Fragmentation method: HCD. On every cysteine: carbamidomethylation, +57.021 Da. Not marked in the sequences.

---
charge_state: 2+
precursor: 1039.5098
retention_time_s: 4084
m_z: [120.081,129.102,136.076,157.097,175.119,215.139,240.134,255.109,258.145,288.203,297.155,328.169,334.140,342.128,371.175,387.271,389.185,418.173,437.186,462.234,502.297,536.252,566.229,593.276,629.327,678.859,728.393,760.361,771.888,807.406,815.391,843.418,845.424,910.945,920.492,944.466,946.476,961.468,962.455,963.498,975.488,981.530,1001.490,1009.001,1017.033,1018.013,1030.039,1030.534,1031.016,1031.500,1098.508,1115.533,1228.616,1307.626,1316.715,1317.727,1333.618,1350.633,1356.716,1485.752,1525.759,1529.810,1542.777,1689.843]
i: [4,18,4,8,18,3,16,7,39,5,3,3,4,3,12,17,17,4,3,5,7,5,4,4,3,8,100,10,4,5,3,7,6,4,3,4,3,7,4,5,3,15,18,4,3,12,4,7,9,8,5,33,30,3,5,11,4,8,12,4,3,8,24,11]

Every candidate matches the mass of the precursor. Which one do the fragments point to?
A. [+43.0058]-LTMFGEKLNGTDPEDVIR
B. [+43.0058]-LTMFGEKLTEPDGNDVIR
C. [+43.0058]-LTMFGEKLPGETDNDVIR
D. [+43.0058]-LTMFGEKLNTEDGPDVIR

[+43.0058]-LTMFGEKLNGTDPEDVIR, choice A. Count the b and y ions that match: 26 for A, 21 for B, 21 for C and 23 for D.

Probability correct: 99%
Peak annotations: [(728.393, "y6"), (258.145, "b2"), (1115.533, "y10"), (1228.616, "y11"), (1542.777, "y14"), (1001.490, "y9"), (175.119, "y1"), (129.102, "a1"), (387.271, "y3"), (389.185, "b3"), (240.134, "b2-H2O"), (371.175, "b3-H2O"), (1356.716, "y12"), (1689.843, "y15"), (1350.633, "b12"), (678.859, "y12(2+)"), (157.097, "b1"), (502.297, "y4"), (961.468, "y17(2+)"), (843.418, "y7"), (845.424, "y15(2+)"), (963.498, "b8"), (1098.508, "y10-NH3"), (536.252, "b4"), (462.234, "int FGEK"), (288.203, "y2"), (593.276, "b5"), (120.081, "imm. F"), (944.466, "y8"), (334.140, "int FGE"), (1333.618, "b12-NH3"), (910.945, "y16(2+)"), (1485.752, "y13"), (771.888, "y14(2+)"), (437.186, "int TMFG"), (1525.759, "y14-NH3"), (342.128, "int DPE"), (946.476, "b8-NH3")]